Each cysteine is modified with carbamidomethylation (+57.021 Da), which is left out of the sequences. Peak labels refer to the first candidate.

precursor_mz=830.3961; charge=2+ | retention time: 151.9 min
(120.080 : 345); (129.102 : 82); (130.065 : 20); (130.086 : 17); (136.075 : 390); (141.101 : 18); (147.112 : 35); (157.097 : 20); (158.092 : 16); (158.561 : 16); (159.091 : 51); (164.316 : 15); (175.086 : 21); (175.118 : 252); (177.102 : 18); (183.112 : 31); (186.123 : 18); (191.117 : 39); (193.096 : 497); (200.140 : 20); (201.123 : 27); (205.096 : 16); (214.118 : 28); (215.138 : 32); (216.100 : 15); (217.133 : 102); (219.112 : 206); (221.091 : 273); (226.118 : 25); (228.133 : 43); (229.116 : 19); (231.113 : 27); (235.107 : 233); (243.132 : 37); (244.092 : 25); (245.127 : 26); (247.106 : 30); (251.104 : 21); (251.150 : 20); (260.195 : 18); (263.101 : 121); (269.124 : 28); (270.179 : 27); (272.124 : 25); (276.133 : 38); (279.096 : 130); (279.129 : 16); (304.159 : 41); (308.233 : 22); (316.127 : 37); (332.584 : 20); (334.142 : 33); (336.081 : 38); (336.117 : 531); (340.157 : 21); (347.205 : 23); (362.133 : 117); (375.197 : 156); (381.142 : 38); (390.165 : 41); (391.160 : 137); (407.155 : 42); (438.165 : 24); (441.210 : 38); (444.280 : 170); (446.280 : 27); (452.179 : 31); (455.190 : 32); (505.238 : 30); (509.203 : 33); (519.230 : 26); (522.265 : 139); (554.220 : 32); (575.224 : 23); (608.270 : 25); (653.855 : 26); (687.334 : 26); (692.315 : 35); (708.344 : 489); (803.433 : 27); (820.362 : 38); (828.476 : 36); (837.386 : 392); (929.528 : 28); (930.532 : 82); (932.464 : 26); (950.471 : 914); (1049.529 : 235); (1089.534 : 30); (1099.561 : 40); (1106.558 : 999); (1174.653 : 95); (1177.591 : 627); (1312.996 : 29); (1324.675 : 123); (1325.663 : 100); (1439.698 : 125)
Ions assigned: 175.12 -> y1, 304.16 -> y2, 375.20 -> y3, 522.27 -> y4, 708.34 -> y5, 837.39 -> y6, 950.47 -> y7, 1049.53 -> y8, 1106.56 -> y9, 1177.59 -> y10, 1324.68 -> y11, 1439.70 -> y12, 221.09 -> b2, 336.12 -> b3, 554.22 -> b5, 158.09 -> y1-NH3, 505.24 -> y4-NH3, 820.36 -> y6-NH3, 932.46 -> y7-H2O, 1089.53 -> y9-NH3, 193.10 -> a2, 129.10 -> internal GV-CO, 157.10 -> internal GV, 191.12 -> internal FA-CO, 215.14 -> internal LE-CO, 219.11 -> internal FA, 228.13 -> internal AGV, 235.11 -> internal DF-CO, 243.13 -> internal LE, 251.10 -> internal YD-CO, 263.10 -> internal DF, 270.18 -> internal GVL, 276.13 -> internal FAG, 279.10 -> internal YD, 316.13 -> internal EW, 391.16 -> internal DFAG, 120.08 -> immonium F, 136.08 -> immonium Y, 159.09 -> immonium W
Assignment: GYDFAGVLEWFAER (99%)
Theoretical neutral mass: 1658.7729 Da | Mass error: +2.9 ppm | Share of listed intensity explained: 80% | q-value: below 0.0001 | Species: Mytilus edulis | Precursor neutral mass: 1658.778 Da | Order taken from the database: G1-Y2

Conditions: Sample from Mytilus edulis. The sample: material: digestive gland mitochondria; extract: phosphoprotein enrichment; treatment: normoxic control. Proteins were digested with trypsin. Instrument of acquisition: Q Exactive.